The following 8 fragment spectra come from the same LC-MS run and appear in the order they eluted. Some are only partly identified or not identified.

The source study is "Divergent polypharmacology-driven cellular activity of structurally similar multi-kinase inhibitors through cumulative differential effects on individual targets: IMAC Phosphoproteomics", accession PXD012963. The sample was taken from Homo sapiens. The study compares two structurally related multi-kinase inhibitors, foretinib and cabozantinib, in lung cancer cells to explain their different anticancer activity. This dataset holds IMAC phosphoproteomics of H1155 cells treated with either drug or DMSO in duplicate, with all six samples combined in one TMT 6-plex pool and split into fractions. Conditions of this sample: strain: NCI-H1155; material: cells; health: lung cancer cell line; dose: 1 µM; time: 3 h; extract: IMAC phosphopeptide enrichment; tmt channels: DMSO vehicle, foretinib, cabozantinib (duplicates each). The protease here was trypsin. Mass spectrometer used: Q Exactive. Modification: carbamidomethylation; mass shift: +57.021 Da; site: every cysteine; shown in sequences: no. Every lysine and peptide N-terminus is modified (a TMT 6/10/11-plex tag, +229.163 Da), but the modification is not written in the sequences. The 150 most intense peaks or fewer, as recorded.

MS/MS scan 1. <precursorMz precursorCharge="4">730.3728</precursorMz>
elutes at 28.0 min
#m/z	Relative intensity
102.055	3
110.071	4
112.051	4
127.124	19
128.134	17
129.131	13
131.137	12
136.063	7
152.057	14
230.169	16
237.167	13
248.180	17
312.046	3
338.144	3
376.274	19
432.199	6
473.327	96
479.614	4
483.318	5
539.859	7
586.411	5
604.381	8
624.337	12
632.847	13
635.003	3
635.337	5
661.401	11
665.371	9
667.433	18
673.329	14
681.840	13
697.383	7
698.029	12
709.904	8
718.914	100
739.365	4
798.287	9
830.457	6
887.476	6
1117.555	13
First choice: IKQHLENDPGS[Phospho]NEDTDIPK picked at isotope +1
Estimated confidence: leaning
Other contenders: IKQHLENDPGS[Phospho]N[Deamidated]EDTDIPK - doubtful
Identified fragments (top candidate): 376.274 y1, 473.327 y2, 237.167 y2²⁺, 586.411 y3, 483.318 b4²⁺, 539.859 b5²⁺, 604.381 b6²⁺, 661.401 b7²⁺, 718.914 b8²⁺, 479.614 b8³⁺, 709.904 b8-H2O²⁺, 830.457 b11-H3PO4²⁺, 887.476 b12-H3PO4²⁺, 1117.555 b16-H3PO4²⁺, 102.055 immonium E, 110.071 immonium H, 230.169 whole tag, 127.124 tag reporter, 128.134 tag reporter, 129.131 tag reporter, 131.137 tag reporter

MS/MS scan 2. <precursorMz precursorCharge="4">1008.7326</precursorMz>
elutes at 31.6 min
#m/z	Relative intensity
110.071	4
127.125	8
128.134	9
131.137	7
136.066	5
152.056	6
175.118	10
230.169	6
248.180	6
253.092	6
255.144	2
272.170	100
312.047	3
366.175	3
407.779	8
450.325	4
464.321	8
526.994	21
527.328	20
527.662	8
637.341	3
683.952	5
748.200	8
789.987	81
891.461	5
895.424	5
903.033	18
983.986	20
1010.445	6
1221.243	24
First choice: KVQIPVSRPDPEPVS[Phospho]DNEEDSYDEEIHDPR picked at isotope +2
Estimated confidence: doubtful
Other contenders: KVQIPVSRPDPEPVSDNEEDS[Phospho]YDEEIHDPR picked at isotope +2 - doubtful; KVQIPVSRPDPEPVSDNEEDSY[Phospho]DEEIHDPR picked at isotope +2 - doubtful
Identified fragments (top candidate): 175.118 y1, 272.170 y2, 637.341 y5, 895.424 y7, 1010.445 y8, 407.779 b3²⁺, 464.321 b4²⁺, 683.952 b8²⁺, 789.987 b10²⁺, 526.994 b10³⁺, 903.033 b12²⁺, 255.144 y2-NH3, 253.092 HD internal, 366.175 IHD internal, 110.071 immonium H, 230.169 whole tag, 127.125 tag reporter, 128.134 tag reporter, 131.137 tag reporter, 527.328 b10³⁺ isotope, 527.662 b10³⁺ 2nd isotope

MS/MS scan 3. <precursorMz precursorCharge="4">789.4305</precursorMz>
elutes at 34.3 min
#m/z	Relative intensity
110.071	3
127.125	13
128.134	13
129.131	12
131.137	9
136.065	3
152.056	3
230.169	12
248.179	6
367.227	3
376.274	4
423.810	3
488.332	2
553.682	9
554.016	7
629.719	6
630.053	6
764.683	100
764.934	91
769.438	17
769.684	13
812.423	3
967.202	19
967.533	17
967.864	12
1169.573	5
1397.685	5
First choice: HSNLMLEDLDKS[Phospho]QEEIKK picked at isotope +1
Estimated confidence: fairly confident
Other contenders: none
Calculated mass: 3152.6964 Da | Explained intensity: 70% | Backbone bonds with an ion: 7 of 17
Identified fragments: 376.274 y1, 423.810 y3²⁺, 488.332 y4²⁺, 367.227 b1, 812.423 b5, 1169.573 b8, 1397.685 b10, 764.683 prec-H3PO4⁴⁺, 110.071 immonium H, 230.169 whole tag, 127.125 tag reporter, 128.134 tag reporter, 129.131 tag reporter, 131.137 tag reporter, 764.934 prec-H3PO4⁴⁺ isotope

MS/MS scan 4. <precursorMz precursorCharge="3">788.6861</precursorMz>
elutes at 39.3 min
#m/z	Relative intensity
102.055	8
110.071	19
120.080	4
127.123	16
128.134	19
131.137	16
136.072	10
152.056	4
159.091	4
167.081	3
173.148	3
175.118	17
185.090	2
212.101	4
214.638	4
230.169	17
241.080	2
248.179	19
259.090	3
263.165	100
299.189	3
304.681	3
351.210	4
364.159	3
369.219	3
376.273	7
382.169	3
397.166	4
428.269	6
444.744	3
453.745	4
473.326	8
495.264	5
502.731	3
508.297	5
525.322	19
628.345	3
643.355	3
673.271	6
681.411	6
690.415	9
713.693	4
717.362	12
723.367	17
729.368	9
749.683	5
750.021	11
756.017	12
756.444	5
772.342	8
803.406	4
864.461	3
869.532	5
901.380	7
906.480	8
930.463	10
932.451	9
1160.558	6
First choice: S[Phospho]FEVEEVETPNST[Phospho]PPRR picked at isotope +1
Estimated confidence: fairly confident
Other contenders: S[Phospho]FEVEEVETPNS[Phospho]TPPRR picked at isotope +1 - doubtful
Calculated mass: 2362.0446 Da | Explained intensity: 59% | Backbone bonds with an ion: 8 of 16
Identified fragments (top candidate): 175.118 y1, 428.269 y3, 214.638 y3²⁺, 525.322 y4, 263.165 y4²⁺, 502.731 y8²⁺, 397.166 b1, 673.271 b3, 772.342 b4, 901.380 b5, 508.297 y4-NH3, 304.681 y5-H3PO4²⁺, 906.480 y8-H3PO4, 453.745 y8-H3PO4²⁺, 803.406 b5-H3PO4, 932.451 b6-H3PO4, 1160.558 b8-H3PO4, 212.101 PN internal, 241.080 EE-H2O internal, 259.090 EE internal, 351.210 PPR internal, 102.055 immonium E, 120.080 immonium F, 230.169 whole tag, 127.123 tag reporter, 128.134 tag reporter, 131.137 tag reporter

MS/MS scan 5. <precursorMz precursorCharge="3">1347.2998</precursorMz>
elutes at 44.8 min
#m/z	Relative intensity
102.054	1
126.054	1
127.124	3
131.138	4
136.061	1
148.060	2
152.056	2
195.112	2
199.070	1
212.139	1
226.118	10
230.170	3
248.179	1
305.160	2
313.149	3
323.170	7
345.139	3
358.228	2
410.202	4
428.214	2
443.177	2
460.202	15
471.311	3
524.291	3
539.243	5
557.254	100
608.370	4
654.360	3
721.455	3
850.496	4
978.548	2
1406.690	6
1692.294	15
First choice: QLHLEGAS[Phospho]LELSDDDTESKTSDVNETQPPQSE picked at isotope +2
Estimated confidence: doubtful
Other contenders: QLHLEGASLELSDDDTES[Phospho]KTSDVNETQPPQSE picked at isotope +2 - doubtful; QLHLEGASLELS[Phospho]DDDTESKTSDVNETQPPQSE picked at isotope +2 - doubtful; QLHLEGASLELSDDDTESKTS[Phospho]DVNETQPPQSE picked at isotope +2 - doubtful
Identified fragments (top candidate): 148.060 y1, 460.202 y4, 557.254 y5, 358.228 b1, 471.311 b2, 608.370 b3, 721.455 b4, 850.496 b5, 978.548 b7, 345.139 y3-H2O, 443.177 y4-NH3, 539.243 y5-H2O, 524.291 b8-H3PO4²⁺, 1406.690 b22-H3PO4²⁺, 195.112 PP internal, 226.118 QP internal, 313.149 PQS internal, 323.170 QPP internal, 410.202 PPQS internal, 102.054 immonium E, 230.170 whole tag, 127.124 tag reporter, 131.138 tag reporter

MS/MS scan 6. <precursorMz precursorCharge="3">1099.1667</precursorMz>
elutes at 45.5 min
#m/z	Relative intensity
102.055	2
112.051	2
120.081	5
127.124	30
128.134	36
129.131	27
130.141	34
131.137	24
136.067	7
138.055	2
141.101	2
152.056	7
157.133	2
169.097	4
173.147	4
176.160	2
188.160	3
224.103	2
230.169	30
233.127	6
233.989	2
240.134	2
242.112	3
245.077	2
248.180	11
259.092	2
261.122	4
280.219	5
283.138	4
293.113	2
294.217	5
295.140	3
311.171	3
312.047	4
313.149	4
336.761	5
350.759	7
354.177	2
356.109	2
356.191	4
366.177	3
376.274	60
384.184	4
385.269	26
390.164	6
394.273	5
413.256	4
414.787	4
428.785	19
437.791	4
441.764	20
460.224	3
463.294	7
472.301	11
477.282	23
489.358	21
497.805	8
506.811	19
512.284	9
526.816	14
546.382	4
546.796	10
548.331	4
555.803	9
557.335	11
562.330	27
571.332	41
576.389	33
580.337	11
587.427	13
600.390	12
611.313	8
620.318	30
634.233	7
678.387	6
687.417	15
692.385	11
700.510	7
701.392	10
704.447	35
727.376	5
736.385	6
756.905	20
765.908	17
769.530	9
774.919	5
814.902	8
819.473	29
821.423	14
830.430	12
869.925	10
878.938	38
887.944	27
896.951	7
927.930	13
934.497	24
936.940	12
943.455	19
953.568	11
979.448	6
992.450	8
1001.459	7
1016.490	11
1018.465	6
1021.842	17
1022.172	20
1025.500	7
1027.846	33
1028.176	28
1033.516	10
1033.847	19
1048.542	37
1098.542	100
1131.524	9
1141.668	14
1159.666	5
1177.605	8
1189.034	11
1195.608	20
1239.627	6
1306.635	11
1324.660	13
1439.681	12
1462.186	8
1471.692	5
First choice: KLS[Phospho]SSS[Phospho]EPYEEDEFNDDQSIK picked at isotope +1
Estimated confidence: tentative
Other contenders: KLS[Phospho]SS[Phospho]SEPYEEDEFNDDQSIK picked at isotope +1 - doubtful; KLSS[Phospho]SS[Phospho]EPYEEDEFNDDQSIK picked at isotope +1 - doubtful; KLSS[Phospho]S[Phospho]SEPYEEDEFNDDQSIK picked at isotope +1 - doubtful
Identified fragments (top candidate): 376.274 y1, 489.358 y2, 576.389 y3, 704.447 y4, 819.473 y5, 934.497 y6, 1048.542 y7, 1195.608 y8, 1324.660 y9, 1439.681 y10, 979.448 y14²⁺, 587.427 b1, 294.217 b1²⁺, 700.510 b2, 350.759 b2²⁺, 687.417 y4-NH3, 1177.605 y8-H2O, 1306.635 y9-H2O, 769.530 b3-H3PO4, 385.269 b3-H3PO4²⁺, 428.785 b4-H3PO4²⁺, 472.301 b5-H3PO4²⁺, 512.284 b5-H2O²⁺, 555.803 b6-H3PO4²⁺, 1239.627 b7-H3PO4, 620.318 b7-H3PO4²⁺, 814.902 b10-H3PO4²⁺, 936.940 b12-H3PO4²⁺, 1001.459 b13-H3PO4²⁺, 233.127 PY-CO internal, 245.077 ED internal, 259.092 EE internal, 261.122 PY internal, 293.113 YE internal, 390.164 EPY internal, 634.233 PYEED internal, 102.055 immonium E, 120.081 immonium F, 230.169 whole tag, 127.124 tag reporter, 128.134 tag reporter, 129.131 tag reporter, 130.141 tag reporter, 131.137 tag reporter

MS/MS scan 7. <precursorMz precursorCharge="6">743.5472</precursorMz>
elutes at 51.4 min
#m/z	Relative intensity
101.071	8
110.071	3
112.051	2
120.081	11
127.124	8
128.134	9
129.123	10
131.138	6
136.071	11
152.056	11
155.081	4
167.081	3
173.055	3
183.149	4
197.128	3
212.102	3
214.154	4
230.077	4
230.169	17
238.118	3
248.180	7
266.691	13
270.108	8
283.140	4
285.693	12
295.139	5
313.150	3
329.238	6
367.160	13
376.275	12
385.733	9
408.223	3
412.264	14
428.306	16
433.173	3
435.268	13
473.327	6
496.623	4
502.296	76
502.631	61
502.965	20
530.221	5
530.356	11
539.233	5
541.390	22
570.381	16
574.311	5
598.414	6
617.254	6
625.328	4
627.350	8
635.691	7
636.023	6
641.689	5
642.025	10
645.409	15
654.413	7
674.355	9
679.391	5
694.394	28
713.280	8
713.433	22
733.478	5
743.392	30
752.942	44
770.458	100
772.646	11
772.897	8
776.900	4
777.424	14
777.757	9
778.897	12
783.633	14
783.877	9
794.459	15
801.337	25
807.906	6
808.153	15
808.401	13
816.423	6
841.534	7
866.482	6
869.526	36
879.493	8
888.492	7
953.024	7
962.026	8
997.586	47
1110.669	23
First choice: VVLGDGVQLPPGDYSTT[Phospho]PGGTLFSTT[Phospho]PGGTRIIYDRK picked at isotope +2
Estimated confidence: doubtful
Other contenders: VVLGDGVQLPPGDYS[Phospho]TTPGGTLFSTT[Phospho]PGGTRIIYDRK picked at isotope +2 - doubtful; VVLGDGVQLPPGDY[Phospho]STTPGGTLFSTT[Phospho]PGGTRIIYDRK picked at isotope +2 - doubtful; VVLGDGVQLPPGDYST[Phospho]TPGGTLFSTT[Phospho]PGGTRIIYDRK picked at isotope +2 - doubtful
Identified fragments (top candidate): 376.275 y1, 266.691 y2²⁺, 752.942 y11²⁺, 502.296 y11³⁺, 625.328 y14³⁺, 674.355 y15³⁺, 329.238 b1, 428.306 b2, 541.390 b3, 598.414 b4, 713.433 b5, 770.458 b6, 869.526 b7, 997.586 b8, 1110.669 b9, 794.459 y12-H3PO4²⁺, 888.492 y14-H3PO4²⁺, 962.026 y15-H3PO4²⁺, 841.534 a7, 155.081 PG internal, 173.055 GD internal, 212.102 PGG internal, 230.077 GDG internal, 270.108 PGD internal, 313.150 PGGT internal, 367.160 PPGD internal, 433.173 PGDY internal, 530.221 PPGDY internal, 617.254 PPGDYS internal, 101.071 immonium Q, 120.081 immonium F, 230.169 whole tag, 127.124 tag reporter, 128.134 tag reporter, 131.138 tag reporter, 502.631 y11³⁺ isotope, 502.965 y11³⁺ 2nd isotope

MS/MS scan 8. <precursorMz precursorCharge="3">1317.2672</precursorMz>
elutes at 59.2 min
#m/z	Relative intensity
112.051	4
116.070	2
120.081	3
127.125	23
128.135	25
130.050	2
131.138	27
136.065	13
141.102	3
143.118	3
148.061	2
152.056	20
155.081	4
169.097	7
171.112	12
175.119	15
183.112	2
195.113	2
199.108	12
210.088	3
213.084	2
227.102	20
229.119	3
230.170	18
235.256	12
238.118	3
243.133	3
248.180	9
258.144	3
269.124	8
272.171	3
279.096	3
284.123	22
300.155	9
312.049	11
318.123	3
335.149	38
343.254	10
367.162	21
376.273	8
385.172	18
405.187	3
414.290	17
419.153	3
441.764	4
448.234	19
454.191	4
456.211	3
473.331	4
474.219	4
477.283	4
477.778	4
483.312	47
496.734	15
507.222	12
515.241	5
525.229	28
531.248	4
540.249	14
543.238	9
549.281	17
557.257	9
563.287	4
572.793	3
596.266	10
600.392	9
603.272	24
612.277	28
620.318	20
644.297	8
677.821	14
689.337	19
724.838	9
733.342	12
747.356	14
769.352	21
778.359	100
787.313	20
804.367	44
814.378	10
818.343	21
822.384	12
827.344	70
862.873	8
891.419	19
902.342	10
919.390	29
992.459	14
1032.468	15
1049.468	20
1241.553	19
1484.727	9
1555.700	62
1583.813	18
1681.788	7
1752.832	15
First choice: LAS[Phospho]PSGSTSSGLEVVAPEGTSAPGGGPGTLDDS[Phospho]ATICR picked at isotope +2
Estimated confidence: fairly confident
Other contenders: none
Calculated mass: 3946.7747 Da | Explained intensity: 68% | Backbone bonds with an ion: 13 of 37
Identified fragments: 175.119 y1, 335.149 y2, 448.234 y3, 549.281 y4, 620.318 y5, 787.313 y6, 902.342 y7, 827.344 y16²⁺, 862.873 y17²⁺, 343.254 b1, 414.290 b2, 822.384 b6, 1241.553 b11, 318.123 y2-NH3, 689.337 y6-H3PO4, 804.367 y7-H3PO4, 919.390 y8-H3PO4, 1032.468 y9-H3PO4, 644.297 y12-H3PO4²⁺, 1555.700 y16-H3PO4, 778.359 y16-H3PO4²⁺, 818.343 y16-H2O²⁺, 1049.468 y22-H3PO4²⁺, 483.312 b3-H3PO4, 747.356 b5-H2O, 891.419 b7-H2O, 992.459 b8-H2O, 141.102 AP-CO internal, 143.118 GL-CO internal, 155.081 PG internal, 169.097 AP internal, 171.112 GL internal, 199.108 PE-CO internal, 227.102 PE internal, 229.119 EV internal, 243.133 LE internal, 258.144 SGL internal, 269.124 PGGG internal, 284.123 PEG internal, 300.155 GLE internal, 385.172 PEGT internal, 543.238 PEGTSA internal, 230.170 whole tag, 127.125 tag reporter, 128.135 tag reporter, 131.138 tag reporter